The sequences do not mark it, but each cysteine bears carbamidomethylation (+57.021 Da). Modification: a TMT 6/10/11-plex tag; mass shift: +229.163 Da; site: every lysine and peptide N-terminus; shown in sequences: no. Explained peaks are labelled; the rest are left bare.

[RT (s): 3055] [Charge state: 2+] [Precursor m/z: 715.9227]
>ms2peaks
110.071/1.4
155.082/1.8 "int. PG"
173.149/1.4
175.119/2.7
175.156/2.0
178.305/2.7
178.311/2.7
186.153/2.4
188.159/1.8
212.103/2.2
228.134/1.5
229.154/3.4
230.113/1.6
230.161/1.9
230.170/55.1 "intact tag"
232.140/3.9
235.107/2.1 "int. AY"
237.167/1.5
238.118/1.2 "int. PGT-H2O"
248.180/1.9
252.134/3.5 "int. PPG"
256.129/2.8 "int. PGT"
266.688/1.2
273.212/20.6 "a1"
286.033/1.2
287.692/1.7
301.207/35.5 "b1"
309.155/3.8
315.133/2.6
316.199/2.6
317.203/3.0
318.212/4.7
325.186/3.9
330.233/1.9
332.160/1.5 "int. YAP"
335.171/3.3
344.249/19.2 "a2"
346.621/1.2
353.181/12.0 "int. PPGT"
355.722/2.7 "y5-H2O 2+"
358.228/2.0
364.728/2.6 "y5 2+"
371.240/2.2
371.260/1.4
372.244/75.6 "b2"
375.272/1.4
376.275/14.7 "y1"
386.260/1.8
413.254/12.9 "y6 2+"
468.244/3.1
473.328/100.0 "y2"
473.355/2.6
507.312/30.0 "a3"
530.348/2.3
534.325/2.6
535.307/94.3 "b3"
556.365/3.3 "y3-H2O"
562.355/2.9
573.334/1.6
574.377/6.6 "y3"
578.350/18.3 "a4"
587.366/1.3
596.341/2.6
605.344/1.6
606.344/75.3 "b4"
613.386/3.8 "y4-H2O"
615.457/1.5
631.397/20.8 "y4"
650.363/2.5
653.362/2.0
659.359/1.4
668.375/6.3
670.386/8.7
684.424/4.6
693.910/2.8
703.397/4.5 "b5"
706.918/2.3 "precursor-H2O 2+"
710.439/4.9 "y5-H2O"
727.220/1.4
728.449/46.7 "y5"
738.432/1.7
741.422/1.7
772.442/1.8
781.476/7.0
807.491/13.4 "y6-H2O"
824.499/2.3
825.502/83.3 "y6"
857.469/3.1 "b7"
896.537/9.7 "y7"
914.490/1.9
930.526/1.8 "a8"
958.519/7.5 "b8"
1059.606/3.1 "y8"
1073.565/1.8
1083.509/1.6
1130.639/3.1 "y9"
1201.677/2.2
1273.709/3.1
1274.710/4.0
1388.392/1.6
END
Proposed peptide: AAYAPPGTPK (confidence 99%)
Modified residues: only the fixed ones; Error: -1.8 ppm; Explained intensity: 84%; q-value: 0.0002; Residues whose order the peaks leave open: none

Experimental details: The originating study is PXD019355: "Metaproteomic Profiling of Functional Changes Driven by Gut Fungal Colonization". The sample was sourced from Mus musculus. Jejunal tissue lysed by bead-beating, trypsin digested, TMT 6-plex labelled, C18 nanoLC 120 min gradient, Orbitrap Fusion Lumos with MS2 and MS3 (SPS) acquisition. Conditions of this sample: material: jejunal tissue. The digesting enzyme was trypsin. MS instrument: Orbitrap Fusion Lumos | fragmentation: HCD.